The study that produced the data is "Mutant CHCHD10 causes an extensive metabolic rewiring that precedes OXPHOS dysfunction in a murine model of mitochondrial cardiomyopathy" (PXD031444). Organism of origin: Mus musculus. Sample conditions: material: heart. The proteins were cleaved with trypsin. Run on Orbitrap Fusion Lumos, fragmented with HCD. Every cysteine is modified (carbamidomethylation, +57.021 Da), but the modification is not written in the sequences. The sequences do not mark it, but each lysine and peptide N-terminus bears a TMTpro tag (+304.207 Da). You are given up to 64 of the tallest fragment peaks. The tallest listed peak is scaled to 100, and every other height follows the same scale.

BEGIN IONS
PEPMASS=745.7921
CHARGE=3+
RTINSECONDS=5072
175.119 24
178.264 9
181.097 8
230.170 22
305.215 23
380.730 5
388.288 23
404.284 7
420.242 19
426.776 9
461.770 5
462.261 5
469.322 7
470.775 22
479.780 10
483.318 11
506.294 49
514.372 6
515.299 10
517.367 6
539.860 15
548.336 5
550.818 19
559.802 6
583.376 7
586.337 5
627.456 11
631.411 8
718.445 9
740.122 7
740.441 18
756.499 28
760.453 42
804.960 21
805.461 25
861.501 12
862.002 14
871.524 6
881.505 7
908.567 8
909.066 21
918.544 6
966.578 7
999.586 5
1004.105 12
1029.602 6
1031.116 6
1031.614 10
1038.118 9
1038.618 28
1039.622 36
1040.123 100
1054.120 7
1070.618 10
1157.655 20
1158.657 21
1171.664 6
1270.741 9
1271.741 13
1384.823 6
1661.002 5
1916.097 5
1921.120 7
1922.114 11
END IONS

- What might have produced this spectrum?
  DKLLSAQDEILLLR
Conf.: very strong

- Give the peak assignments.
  [(756.50, "y6"), (805.46, "b9(2+) iso1"), (175.12, "y1"), (305.22, "tag ion"), (1158.66, "y10 iso1"), (804.96, "b9(2+)"), (1157.66, "y10"), (420.24, "b1"), (740.44, "b8(2+)"), (539.86, "b4(2+)"), (862.00, "b10(2+) iso1"), (1271.74, "y11 iso1"), (861.50, "b10(2+)"), (483.32, "b3(2+)"), (627.46, "y5"), (1070.62, "y9"), (1270.74, "y11"), (426.78, "b2(2+)"), (908.57, "y13(2+)"), (740.12, "prec-NH3(3+)"), (583.38, "b5(2+)"), (871.52, "y7"), (514.37, "y4"), (999.59, "y8")]

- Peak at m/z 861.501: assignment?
  m/z 861.501 = b10(2+); the first 10 residues (DKLLSAQDEI), charge 2+.